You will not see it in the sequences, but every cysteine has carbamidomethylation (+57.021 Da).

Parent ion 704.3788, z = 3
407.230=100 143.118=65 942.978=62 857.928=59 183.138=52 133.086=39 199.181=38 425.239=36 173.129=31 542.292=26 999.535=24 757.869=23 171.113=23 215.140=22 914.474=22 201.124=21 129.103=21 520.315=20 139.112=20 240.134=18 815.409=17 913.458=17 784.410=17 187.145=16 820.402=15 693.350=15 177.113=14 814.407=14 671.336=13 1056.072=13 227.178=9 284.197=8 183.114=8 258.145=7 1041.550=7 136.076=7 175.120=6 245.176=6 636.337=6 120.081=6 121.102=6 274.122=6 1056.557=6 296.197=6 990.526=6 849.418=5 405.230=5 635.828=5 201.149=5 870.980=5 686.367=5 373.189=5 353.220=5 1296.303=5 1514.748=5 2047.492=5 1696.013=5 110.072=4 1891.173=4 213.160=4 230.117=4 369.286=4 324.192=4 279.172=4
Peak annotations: 110.072: H immonium, 175.120: y1+, 199.181: a2+, 227.178: b2+, 240.134: int GIS-H2O, 258.145: int GIS, 284.197: b3+, 405.230: y3+, 542.292: y4+, 635.828: y10++, 671.336: y5+, 693.350: y11++, 757.869: y12++, 784.410: y6+, 814.407: y13++, 849.418: y14-NH3++, 857.928: y14++, 913.458: y7+, 914.474: y15++, 942.978: y16++, 990.526: y17-H2O++, 999.535: y17++, 1041.550: y8+, 1056.072: prec++, 1514.748: y12+
Candidates, best first:
  LLGISLEDTQKELEHMVR | confident
Modifications: none | Elemental formula: C91H155N25O30S | Precursor error: +2.5 ppm | Share of listed intensity explained: 40% | Cleavages seen: 15 of 17 | Species: Homo sapiens | Order not fixed by the main ion series: T9-Q10, M16-V17

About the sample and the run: Sample organism: Homo sapiens. The fragmentation method was HCD.